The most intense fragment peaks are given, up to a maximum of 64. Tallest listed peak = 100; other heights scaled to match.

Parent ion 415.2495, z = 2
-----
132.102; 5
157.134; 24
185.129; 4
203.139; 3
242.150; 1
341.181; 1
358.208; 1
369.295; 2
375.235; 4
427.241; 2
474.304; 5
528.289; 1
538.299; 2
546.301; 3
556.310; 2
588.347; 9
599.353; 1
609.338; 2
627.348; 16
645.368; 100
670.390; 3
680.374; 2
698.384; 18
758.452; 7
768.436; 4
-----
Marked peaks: y1 132.102; y2 203.139; y6 588.347; y7 645.368; y8 758.452; b2 185.129; b3 242.150; a2 157.134
Interpretation: ALGAASRAL
Est. probability: 90%
Other contenders: ALGNVRTV [5%]
Different peptides fit this precursor.
Chemical formula: C35H64N12O11; Theoretical neutral mass: 828.4818 Da; Precursor mass error: +3.2 ppm; Bond coverage: 5 of 8; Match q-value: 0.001; From protein: POLG alternative reading frame (POLGARF, A0A3B3IS91); Position in protein: 130-138; Organism: Homo sapiens; Measured neutral mass: 828.484 Da; Order not shown by the fragments: A4-R7

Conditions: The biological source of the sample is Homo sapiens. The sample: material: primary tumor tissue (colon); clinical group: colorectal adenocarcinoma; extract: HLA class I peptides (W6/32 immunoprecipitation). No protease digestion was performed before the peptides were measured. Recorded on Orbitrap Ascend.